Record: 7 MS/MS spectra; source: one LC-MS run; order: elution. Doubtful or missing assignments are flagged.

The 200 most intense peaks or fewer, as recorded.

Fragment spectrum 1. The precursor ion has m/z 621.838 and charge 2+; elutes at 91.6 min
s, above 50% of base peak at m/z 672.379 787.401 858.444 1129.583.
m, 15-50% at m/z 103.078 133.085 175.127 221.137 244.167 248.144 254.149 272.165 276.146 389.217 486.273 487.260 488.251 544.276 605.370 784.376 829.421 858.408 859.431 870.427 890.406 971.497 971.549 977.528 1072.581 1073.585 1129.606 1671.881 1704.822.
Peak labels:
| m/z | ion |
|---|---|
| 787.401 | y6 |
| 858.444 | y7 |
| 672.379 | y5 |
| 1129.583 | y10 |
| 487.260 | y4 |
| 971.549 | y8 |
| 244.167 | a3 |
| 272.165 | b3 |
| 486.273 | y8++ |
| 254.149 | b3-H2O |
| 1072.581 | y9 |
Peptide: IGTLADK[+57.0215]PNEK
Reliability: fair, 65%
Next best: IGTLADKPNE[+57.0215]K, speculative, 5%
The peaks do not settle the modification site.

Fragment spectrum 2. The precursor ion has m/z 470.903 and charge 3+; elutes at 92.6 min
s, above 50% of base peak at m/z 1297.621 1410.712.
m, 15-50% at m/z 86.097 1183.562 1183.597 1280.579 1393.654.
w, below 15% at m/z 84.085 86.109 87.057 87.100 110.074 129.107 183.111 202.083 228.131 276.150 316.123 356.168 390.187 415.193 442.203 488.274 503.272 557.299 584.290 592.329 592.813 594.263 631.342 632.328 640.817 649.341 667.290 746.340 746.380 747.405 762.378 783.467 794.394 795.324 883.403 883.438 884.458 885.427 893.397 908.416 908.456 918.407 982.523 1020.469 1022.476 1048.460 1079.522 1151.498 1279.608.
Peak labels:
| m/z | ion |
|---|---|
| 1297.621 | y12 |
| 1183.562 | y11 |
| 1280.579 | y12-NH3 |
| 86.097 | Imm-L/I |
| 228.131 | b2 |
| 1279.608 | y12-H2O |
| 631.342 | y6 |
| 908.416 | b9 |
| 883.438 | y8 |
| 746.380 | y7 |
| 110.074 | Imm-H |
| 202.083 | internal NS |
| 276.150 | y2 |
| 316.123 | internal NSN |
| 503.272 | y4 |
| 557.299 | y5-NH3 |
| 415.193 | internal NSNV |
| 87.100 | Imm-L/I iso1 |
| 1079.522 | y10-NH3 |
Peptide: INSNVHN[+0.9840]GAINEK
Reliability: good, 90%

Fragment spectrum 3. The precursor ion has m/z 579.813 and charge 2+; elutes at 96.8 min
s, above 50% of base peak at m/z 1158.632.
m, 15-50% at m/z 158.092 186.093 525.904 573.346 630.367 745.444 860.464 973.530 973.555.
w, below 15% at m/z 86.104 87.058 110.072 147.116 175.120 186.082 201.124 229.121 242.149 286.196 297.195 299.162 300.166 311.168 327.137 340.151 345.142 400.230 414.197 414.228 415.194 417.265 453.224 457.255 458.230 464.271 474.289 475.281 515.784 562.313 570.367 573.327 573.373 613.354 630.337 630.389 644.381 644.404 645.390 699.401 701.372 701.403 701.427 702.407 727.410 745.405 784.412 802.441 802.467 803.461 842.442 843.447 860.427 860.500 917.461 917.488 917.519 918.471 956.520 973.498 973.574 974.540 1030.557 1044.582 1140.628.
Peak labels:
| m/z | ion |
|---|---|
| 1158.632 | prec |
| 860.464 | y8 |
| 745.444 | y7 |
| 158.092 | a2 |
| 973.555 | y9 |
| 573.346 | y5 |
| 644.381 | y6 |
| 414.197 | b4 |
| 843.447 | y8-NH3 |
| 400.230 | y3-NH3 |
| 417.265 | y3 |
| 175.120 | y1 |
| 842.442 | y8-H2O |
| 1044.582 | y10 |
| 345.142 | internal DTAG |
| 645.390 | y6 iso1 |
| 956.520 | y9-NH3 |
| 727.410 | y7-H2O |
Peptide: [+57.0215]-GALDTAGVNKR
Reliability: tentative, 60%
Next best: GALD[+57.0215]TAGVNKR, speculative, 10%
The peaks do not settle the modification site.

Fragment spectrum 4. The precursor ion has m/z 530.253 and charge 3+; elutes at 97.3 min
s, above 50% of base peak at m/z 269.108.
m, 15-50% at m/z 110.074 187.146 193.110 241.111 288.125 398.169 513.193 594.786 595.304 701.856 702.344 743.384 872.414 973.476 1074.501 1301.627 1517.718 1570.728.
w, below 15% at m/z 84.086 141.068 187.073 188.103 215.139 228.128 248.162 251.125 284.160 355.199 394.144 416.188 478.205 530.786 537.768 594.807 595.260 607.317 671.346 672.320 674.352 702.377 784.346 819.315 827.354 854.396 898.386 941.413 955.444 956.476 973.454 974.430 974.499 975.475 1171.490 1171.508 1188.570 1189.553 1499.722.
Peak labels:
| m/z | ion |
|---|---|
| 701.856 | y12++ |
| 594.786 | y10++ |
| 1074.501 | y9 |
| 288.125 | b3 |
| 743.384 | y6 |
| 110.074 | Imm-H |
| 872.414 | y7 |
| 1301.627 | y11 |
| 1517.718 | y13 |
| 672.320 | y5 |
| 187.073 | b2 |
| 248.162 | y2 |
| 1188.570 | y10 |
| 1499.722 | y13-H2O |
| 854.396 | y7-H2O |
| 973.454 | y8 |
| 537.768 | y9++ |
| 955.444 | y8-H2O |
| 1171.508 | y10-NH3 |
Peptide: ADTINTTEATH[+57.0215]ETK
Reliability: tentative, 60%
Next best: ADTINTTEATHE[+57.0215]TK, speculative, 10%
The peaks do not settle the modification site.

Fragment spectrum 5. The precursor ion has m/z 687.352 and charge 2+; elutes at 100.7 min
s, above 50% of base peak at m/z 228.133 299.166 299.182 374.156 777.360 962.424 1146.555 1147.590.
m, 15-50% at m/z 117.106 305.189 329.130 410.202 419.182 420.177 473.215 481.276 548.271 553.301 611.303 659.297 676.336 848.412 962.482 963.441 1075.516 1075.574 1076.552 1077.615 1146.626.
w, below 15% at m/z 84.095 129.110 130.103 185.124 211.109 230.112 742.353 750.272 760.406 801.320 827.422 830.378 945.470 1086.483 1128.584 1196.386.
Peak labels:
| m/z | ion |
|---|---|
| 777.360 | y7 |
| 299.166 | b3 |
| 228.133 | b2 |
| 1146.555 | y11 |
| 848.412 | y8 |
| 659.297 | y6-NH3 |
| 676.336 | y6 |
| 548.271 | y5 |
| 1075.516 | y10 |
| 473.215 | y9-NH3++ |
| 211.109 | b2-NH3 |
| 1128.584 | y11-H2O |
Peptide: VQALNATQQN[+0.9840]SAK
Reliability: tentative, 60%
Next best: VQALNATQQ[+0.9840]NSAK, speculative, 35%
The peaks do not settle the modification site.

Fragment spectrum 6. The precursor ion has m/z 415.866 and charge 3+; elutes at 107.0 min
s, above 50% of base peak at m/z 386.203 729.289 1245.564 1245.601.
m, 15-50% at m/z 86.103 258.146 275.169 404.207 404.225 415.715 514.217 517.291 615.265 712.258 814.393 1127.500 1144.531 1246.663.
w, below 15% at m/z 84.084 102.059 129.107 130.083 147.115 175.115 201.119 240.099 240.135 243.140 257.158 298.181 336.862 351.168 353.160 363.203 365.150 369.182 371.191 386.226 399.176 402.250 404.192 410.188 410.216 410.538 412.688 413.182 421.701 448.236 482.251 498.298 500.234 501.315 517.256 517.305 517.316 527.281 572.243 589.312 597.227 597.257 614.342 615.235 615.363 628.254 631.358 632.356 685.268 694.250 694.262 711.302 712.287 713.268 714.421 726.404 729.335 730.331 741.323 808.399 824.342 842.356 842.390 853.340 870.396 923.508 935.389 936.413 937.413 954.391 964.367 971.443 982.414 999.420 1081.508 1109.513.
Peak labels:
| m/z | ion |
|---|---|
| 386.203 | y3-H2O |
| 729.289 | b6 |
| 615.265 | b5 |
| 712.258 | b6-NH3 |
| 275.169 | y2 |
| 258.146 | y2-NH3 |
| 404.207 | y3 |
| 517.291 | y4 |
| 353.160 | b3 |
| 500.234 | b4 |
| 412.688 | b7-H2O++ |
| 147.115 | y1 |
| 413.182 | b7-NH3++ |
| 365.150 | b6++ |
| 410.188 | prec-NH3+++ |
| 729.335 | y6-NH3 |
| 421.701 | b7++ |
| 371.191 | internal LEQ |
| 842.390 | b7 |
| 971.443 | b8 |
| 954.391 | b8-NH3 |
Peptide: [+57.0215]-TGHFDNLEQK
Reliability: tentative, 45%
Next best: TGH[+57.0215]FDNLEQK, speculative, 30%
The peaks do not settle the modification site.

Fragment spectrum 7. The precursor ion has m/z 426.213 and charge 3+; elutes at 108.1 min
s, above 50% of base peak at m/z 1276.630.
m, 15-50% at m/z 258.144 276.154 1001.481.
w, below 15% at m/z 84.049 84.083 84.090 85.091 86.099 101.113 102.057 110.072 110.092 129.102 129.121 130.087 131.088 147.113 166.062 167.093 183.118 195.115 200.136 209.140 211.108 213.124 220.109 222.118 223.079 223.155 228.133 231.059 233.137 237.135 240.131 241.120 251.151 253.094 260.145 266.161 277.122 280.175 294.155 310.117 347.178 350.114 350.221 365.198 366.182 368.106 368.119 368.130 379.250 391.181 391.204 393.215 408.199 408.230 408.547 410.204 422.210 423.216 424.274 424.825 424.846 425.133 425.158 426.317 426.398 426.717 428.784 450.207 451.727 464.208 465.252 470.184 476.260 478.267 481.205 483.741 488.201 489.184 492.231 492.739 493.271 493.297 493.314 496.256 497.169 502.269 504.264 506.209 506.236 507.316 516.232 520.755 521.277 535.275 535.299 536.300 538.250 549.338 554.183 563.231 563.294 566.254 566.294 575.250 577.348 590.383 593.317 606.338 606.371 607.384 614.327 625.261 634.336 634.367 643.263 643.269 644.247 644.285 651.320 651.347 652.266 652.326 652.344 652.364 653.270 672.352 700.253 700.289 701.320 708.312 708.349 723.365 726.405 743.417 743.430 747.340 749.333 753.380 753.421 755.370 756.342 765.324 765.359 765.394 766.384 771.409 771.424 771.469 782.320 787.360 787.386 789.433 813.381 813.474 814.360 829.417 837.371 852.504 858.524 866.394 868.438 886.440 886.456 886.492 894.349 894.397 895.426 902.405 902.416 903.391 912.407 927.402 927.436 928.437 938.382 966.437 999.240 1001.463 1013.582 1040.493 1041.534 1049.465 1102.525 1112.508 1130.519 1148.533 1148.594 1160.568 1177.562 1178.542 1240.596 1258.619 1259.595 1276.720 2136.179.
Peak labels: no assignments
Peptide: unknown

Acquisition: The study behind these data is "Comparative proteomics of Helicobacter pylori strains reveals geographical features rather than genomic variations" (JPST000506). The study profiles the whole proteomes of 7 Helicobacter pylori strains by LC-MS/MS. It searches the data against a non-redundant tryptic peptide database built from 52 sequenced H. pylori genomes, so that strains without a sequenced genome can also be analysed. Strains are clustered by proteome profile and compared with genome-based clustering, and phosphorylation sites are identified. Proteins were digested with trypsin.